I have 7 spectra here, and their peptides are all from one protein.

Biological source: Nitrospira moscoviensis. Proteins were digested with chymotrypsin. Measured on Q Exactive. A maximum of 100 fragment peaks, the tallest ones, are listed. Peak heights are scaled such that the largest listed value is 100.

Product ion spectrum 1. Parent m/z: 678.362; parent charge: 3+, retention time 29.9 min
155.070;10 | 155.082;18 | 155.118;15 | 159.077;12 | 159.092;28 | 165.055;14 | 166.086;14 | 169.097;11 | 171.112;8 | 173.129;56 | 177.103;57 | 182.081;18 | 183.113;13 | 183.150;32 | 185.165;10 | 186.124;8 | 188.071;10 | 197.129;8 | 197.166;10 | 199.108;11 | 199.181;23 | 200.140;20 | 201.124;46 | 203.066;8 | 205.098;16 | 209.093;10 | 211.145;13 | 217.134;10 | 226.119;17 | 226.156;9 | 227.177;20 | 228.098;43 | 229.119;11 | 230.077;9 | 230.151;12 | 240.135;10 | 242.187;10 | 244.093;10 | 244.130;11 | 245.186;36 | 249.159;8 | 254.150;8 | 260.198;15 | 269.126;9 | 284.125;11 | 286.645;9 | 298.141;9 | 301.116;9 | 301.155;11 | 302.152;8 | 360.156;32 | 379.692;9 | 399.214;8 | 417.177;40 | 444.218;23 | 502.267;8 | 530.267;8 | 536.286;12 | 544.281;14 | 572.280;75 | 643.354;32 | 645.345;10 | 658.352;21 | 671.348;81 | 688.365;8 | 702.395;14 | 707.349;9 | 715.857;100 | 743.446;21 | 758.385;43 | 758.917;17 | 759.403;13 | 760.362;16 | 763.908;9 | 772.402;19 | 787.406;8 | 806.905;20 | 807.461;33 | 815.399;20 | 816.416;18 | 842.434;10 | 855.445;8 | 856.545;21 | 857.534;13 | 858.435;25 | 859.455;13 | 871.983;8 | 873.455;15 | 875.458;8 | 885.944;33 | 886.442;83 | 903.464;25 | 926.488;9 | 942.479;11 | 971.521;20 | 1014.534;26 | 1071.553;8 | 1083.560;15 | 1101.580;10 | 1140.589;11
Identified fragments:
- y2, 245.186
- b4, 444.218
- b5, 572.280
- b5^2, 286.645
- b6, 671.348
- b7, 758.385
- b7^2, 379.692
- b8, 815.399
- b9, 886.442
- b10, 1014.534
- b11, 1071.553
- b11^2, 536.286
- b13^2, 658.352
- b14^2, 715.857
- b15^2, 772.402
- y2-18, 227.177
- b2-17, 269.126
- b14-17^2, 707.349
- b16-18^2, 806.905
- b17-18^2, 842.434
- b18-18^2, 885.944
- b19-18^2, 942.479
- a5, 544.281
- a6, 643.354
- a8, 787.406
- internal VSG-18, 226.119
- internal VSG, 244.130
- internal GPF, 302.152
- internal PFD, 360.156
- internal GPFD, 417.177
Potential peptides:
* RESAQVSGAKGPFDLSASLL (prob. 0.99)

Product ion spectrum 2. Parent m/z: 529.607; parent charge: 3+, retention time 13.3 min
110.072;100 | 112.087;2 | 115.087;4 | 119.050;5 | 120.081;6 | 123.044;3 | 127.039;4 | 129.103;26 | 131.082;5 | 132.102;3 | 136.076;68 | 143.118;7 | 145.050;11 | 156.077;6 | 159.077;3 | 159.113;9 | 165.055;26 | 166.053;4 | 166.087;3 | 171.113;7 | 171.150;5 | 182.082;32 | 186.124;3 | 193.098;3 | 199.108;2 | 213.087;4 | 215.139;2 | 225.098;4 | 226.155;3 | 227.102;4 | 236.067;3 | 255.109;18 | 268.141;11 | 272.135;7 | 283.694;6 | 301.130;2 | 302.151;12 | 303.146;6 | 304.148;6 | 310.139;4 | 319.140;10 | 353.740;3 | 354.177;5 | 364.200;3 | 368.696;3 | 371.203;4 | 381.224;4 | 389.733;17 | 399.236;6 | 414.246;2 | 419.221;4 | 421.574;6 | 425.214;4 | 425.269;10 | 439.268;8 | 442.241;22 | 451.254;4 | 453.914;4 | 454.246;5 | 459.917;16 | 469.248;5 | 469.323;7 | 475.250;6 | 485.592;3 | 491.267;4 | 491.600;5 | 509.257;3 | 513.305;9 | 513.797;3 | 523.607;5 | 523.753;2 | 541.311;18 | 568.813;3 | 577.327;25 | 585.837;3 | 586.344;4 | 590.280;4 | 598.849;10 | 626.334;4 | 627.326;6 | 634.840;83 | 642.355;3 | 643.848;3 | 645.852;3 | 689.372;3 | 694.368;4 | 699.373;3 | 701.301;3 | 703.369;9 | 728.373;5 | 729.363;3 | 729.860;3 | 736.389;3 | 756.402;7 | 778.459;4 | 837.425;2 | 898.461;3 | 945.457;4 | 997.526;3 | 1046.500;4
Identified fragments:
- y1, 182.082
- y2, 319.140
- y8, 945.457
- y9, 1046.500
- y9^2, 523.753
- y13^2, 736.389
- y13^3, 491.267
- b2, 272.135
- b3, 371.203
- b4, 442.241
- b5, 541.311
- b6, 642.355
- b7, 699.373
- b8, 756.402
- b11^2, 577.327
- b12^2, 634.840
- b13^2, 703.369
- y2-18, 301.130
- y5-17, 701.301
- b2-17, 255.109
- b3-17, 354.177
- b4-17, 425.214
- b11-17^2, 568.813
- b12-17^2, 626.334
- b13-18^2, 694.368
- a4, 414.246
- prec-18^3, 523.607
- internal TG-28, 131.082
- internal VA-28, 143.118
- internal TG, 159.077
- internal VA, 171.113
- imm. H, 110.072
- imm. R-17, 112.087
- imm. Y, 136.076
- y13^3 iso1, 491.600
Potential peptides:
* DRVAVTGGIRQDHY (prob. 0.99)

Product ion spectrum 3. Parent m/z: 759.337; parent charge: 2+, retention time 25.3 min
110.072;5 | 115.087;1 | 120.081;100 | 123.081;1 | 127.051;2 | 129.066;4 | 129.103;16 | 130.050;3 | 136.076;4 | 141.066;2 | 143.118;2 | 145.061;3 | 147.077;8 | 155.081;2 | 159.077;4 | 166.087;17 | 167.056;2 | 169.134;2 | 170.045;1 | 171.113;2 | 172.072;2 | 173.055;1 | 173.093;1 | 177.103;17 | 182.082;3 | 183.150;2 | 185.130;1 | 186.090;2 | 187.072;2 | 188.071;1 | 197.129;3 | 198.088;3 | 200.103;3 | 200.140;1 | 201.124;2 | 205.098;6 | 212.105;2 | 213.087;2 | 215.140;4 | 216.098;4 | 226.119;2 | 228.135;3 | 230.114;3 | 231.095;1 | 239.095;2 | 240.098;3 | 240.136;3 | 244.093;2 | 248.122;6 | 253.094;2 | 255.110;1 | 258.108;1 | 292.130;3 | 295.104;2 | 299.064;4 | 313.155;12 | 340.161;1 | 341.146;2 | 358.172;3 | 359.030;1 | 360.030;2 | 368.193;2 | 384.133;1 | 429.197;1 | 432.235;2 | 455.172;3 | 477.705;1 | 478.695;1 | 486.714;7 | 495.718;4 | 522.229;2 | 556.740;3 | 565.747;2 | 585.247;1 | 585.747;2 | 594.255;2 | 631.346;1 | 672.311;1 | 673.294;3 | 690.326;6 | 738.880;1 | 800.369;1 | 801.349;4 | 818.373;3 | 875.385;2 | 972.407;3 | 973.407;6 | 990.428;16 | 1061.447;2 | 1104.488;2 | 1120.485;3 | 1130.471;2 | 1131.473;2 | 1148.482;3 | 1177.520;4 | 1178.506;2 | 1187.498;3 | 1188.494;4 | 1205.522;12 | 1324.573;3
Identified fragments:
- y1, 166.087
- y2, 313.155
- b3, 432.235
- b5, 690.326
- b6, 818.373
- b7, 875.385
- b8, 990.428
- b8^2, 495.718
- b9, 1061.447
- b10, 1148.482
- b11, 1205.522
- b5-18, 672.311
- b5-17, 673.294
- b6-18, 800.369
- b6-17, 801.349
- b7-18^2, 429.197
- b8-18, 972.407
- b8-17, 973.407
- b8-18^2, 486.714
- b9-18^2, 522.229
- b10-18, 1130.471
- b10-17, 1131.473
- b10-18^2, 565.747
- b11-18, 1187.498
- b11-17, 1188.494
- b11-18^2, 594.255
- a11, 1177.520
- internal SG-18, 127.051
- internal AS-18, 141.066
- internal SG, 145.061
- internal AS, 159.077
- internal GD, 173.055
- internal GF-28, 177.103
- internal DA, 187.072
- internal ASG-18, 198.088
- internal GF, 205.098
- internal ASG, 216.098
- internal EQ-28, 230.114
- internal EQ-18, 240.098
- internal GDA, 244.093
- internal EQ, 258.108
- internal SGF, 292.130
- imm. F, 120.081
Potential peptides:
* QFREEQGDASGFF (prob. 0.99)

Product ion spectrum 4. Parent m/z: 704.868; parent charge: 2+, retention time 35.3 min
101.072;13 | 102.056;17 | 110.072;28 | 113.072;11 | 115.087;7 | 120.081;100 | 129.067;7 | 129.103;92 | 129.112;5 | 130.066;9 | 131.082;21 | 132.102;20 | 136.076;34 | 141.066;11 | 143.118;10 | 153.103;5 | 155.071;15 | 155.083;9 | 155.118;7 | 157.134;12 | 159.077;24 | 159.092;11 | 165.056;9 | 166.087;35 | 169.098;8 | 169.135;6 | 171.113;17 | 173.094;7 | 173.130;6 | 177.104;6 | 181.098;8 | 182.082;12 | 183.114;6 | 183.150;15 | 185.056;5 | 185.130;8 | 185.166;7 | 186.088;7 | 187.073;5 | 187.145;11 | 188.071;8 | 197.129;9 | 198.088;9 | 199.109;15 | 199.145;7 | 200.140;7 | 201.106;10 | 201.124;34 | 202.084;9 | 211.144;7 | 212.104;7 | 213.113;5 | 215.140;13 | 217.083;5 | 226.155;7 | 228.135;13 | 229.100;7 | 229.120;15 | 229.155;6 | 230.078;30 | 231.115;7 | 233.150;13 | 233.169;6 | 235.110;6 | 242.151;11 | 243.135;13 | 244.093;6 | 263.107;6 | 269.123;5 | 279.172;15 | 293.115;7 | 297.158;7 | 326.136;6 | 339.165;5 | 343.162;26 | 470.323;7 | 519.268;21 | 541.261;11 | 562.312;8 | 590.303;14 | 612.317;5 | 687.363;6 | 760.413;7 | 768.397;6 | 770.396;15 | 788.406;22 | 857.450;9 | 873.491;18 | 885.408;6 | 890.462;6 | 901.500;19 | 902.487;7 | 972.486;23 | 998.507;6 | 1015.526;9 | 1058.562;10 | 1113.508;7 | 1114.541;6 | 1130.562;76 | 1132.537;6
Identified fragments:
- y1, 166.087
- y2, 279.172
- y8, 890.462
- b2, 159.077
- b5, 519.268
- b6, 590.303
- b7, 687.363
- b8, 788.406
- b9, 901.500
- b10, 1015.526
- b11, 1130.562
- b2-18, 141.066
- b3-18, 198.088
- b8-18, 770.396
- b10-17, 998.507
- a2, 131.082
- a6, 562.312
- a8, 760.413
- a9, 873.491
- internal LND, 343.162
- internal PTLND, 541.261
- imm. F, 120.081
Potential peptides:
* GTGFRAPTLNDLF (prob. 0.99)

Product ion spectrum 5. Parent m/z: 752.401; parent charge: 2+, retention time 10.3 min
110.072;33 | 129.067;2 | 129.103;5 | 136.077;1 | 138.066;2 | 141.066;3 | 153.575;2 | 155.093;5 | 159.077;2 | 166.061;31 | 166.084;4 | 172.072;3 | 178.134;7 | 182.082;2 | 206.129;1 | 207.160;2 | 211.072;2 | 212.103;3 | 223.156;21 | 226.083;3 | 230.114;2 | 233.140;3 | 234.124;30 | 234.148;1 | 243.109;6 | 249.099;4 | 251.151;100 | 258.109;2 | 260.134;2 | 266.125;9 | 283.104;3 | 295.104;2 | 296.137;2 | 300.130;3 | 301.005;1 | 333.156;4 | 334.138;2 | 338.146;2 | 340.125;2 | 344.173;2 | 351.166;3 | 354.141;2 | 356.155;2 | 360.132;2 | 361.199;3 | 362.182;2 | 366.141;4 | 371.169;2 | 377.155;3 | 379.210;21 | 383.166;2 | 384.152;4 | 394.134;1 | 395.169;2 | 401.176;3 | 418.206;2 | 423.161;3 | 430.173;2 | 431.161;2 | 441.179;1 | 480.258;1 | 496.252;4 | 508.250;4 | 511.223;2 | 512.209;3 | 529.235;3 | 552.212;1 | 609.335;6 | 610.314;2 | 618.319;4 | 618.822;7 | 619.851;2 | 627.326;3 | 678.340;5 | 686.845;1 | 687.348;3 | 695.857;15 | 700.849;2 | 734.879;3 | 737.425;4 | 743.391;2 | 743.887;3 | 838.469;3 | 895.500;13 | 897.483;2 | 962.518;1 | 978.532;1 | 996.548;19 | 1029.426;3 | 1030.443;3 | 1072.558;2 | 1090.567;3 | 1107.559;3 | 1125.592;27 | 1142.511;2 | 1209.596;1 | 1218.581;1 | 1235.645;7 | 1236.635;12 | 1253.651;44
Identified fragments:
- y1, 182.082
- y4, 496.252
- y5, 609.335
- y6, 737.425
- y8, 895.500
- y9, 996.548
- y10, 1125.592
- y11, 1253.651
- y11^2, 627.326
- y12^2, 695.857
- b2, 251.151
- b3, 379.210
- b4, 508.250
- y9-18, 978.532
- y11-18, 1235.645
- y11-17, 1236.635
- y11-18^2, 618.319
- y12-18^2, 686.845
- y12-17^2, 687.348
- b2-18, 233.140
- b3-18, 361.199
- b3-17, 362.182
- a2, 223.156
- a4, 480.258
- prec-18^2, 743.391
- prec-17^2, 743.887
- internal TG-18, 141.066
- internal TG, 159.077
- internal QE-28, 230.114
- internal QE, 258.109
- internal HQ, 266.125
- internal HQE-18, 377.155
- internal HQE, 395.169
- imm. H, 110.072
- imm. Y, 136.077
Potential peptides:
* LHQETGTKLRASY (prob. 0.99)

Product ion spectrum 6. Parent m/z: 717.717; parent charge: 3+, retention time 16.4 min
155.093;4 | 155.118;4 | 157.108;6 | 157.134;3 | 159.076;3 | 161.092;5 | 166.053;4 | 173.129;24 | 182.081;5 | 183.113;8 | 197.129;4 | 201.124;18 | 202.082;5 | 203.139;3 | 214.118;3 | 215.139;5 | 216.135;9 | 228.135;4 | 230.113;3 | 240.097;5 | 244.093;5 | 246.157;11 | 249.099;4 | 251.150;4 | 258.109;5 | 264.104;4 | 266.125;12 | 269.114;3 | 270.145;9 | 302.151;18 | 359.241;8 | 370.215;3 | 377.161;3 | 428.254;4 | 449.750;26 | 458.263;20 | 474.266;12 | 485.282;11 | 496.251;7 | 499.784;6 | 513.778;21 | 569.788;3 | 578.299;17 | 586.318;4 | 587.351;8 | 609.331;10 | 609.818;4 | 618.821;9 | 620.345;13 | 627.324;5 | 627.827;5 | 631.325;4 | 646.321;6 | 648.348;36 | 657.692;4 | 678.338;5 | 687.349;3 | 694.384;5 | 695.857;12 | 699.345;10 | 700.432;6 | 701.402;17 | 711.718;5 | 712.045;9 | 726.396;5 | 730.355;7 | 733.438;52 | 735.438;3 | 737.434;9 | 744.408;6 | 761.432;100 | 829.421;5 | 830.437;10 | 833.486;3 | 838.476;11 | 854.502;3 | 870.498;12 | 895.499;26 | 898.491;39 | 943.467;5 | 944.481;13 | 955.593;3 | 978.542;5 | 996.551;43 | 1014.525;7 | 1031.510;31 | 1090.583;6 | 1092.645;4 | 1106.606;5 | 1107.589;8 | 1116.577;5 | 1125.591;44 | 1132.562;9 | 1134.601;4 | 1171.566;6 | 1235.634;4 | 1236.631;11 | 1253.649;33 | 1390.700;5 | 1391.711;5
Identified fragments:
- y1, 182.081
- y2, 269.114
- y4, 496.251
- y5, 609.331
- y6, 737.434
- y7, 838.476
- y8, 895.499
- y9, 996.551
- y10, 1125.591
- y11, 1253.649
- y11^2, 627.324
- y12, 1390.700
- y12^2, 695.857
- b5, 485.282
- b6, 648.348
- b7, 761.432
- b8, 898.491
- b8^2, 449.750
- b9^2, 513.778
- b10^2, 578.299
- y9-18, 978.542
- y10-18, 1107.589
- y11-18, 1235.634
- y11-17, 1236.631
- y11-17^2, 618.821
- y12-17^2, 687.349
- b6-17, 631.325
- b7-17, 744.408
- b10-17^2, 569.788
- b13-17^2, 699.345
- a7, 733.438
- a8, 870.498
- prec-18^3, 711.718
- prec-17^3, 712.045
- internal TG, 159.076
- internal VT-28, 173.129
- internal VT-18, 183.113
- internal VT, 201.124
- internal TAG, 230.113
- internal QE-18, 240.097
- internal LH, 251.150
- internal QE, 258.109
- internal HQ, 266.125
- y11^2 iso1, 627.827
- y12 iso1, 1391.711
Potential peptides:
* RVTAGYLHQETGTKLRASY (prob. 0.99)

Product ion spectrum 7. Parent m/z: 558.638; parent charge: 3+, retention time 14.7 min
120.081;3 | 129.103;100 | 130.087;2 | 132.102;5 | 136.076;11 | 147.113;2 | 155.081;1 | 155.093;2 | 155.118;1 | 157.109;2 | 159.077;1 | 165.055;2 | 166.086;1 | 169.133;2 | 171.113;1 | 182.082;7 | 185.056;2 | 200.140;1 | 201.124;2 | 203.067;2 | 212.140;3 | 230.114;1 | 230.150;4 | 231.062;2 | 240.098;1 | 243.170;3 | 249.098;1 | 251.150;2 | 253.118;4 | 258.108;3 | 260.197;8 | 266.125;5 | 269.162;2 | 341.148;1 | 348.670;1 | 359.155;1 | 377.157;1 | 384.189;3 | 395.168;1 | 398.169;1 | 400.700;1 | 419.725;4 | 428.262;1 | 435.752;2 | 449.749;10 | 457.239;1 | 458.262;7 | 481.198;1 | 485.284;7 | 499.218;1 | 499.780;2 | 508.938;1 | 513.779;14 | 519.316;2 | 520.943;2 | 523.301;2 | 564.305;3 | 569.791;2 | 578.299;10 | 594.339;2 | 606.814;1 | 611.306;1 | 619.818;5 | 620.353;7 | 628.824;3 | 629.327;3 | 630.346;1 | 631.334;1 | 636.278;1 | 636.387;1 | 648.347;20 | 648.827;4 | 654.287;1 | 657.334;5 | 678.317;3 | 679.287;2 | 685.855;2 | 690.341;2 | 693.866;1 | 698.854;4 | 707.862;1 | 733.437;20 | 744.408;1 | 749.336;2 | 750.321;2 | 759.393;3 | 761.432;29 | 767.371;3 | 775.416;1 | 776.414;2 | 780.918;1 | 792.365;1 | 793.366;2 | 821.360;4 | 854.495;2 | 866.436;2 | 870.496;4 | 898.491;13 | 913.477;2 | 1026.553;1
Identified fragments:
- y1, 132.102
- y2, 260.197
- y5, 519.316
- y7, 776.414
- y8, 913.477
- y8^2, 457.239
- b4, 428.262
- b5, 485.284
- b6, 648.347
- b7, 761.432
- b8, 898.491
- b8^2, 449.749
- b9, 1026.553
- b9^2, 513.779
- b10^2, 578.299
- b11^2, 628.824
- b12^2, 657.334
- b13^2, 707.862
- y2-17, 243.170
- y4-17^2, 201.124
- y6-17, 631.334
- b7-17, 744.408
- b10-17^2, 569.791
- b11-18^2, 619.818
- b12-17^2, 648.827
- b13-18^2, 698.854
- a6, 620.353
- a7, 733.437
- a8, 870.496
- internal TAG, 230.114
- internal QET-18, 341.148
- internal QET, 359.155
- internal HQE-18, 377.157
- internal HQE, 395.168
- imm. Y, 136.076
- b11^2 iso1, 629.327
Potential peptides:
* RVTAGYLHQETGTKL (prob. 0.99)

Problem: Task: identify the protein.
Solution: Putative Vitamin B12 transporter BtuB (NITMOv2_1830, A0A0K2GBC1).

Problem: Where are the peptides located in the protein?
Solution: RESAQVSGAKGPFDLSASLL (188-207), QFREEQGDASGFF (375-387), DRVAVTGGIRQDHY (411-424), RVTAGYLHQETGTKL (434-448), RVTAGYLHQETGTKLRASY (434-452), LHQETGTKLRASY (440-452), GTGFRAPTLNDLF (453-465).

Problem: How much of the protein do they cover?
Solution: 12% of the protein: 79 of 674 residues.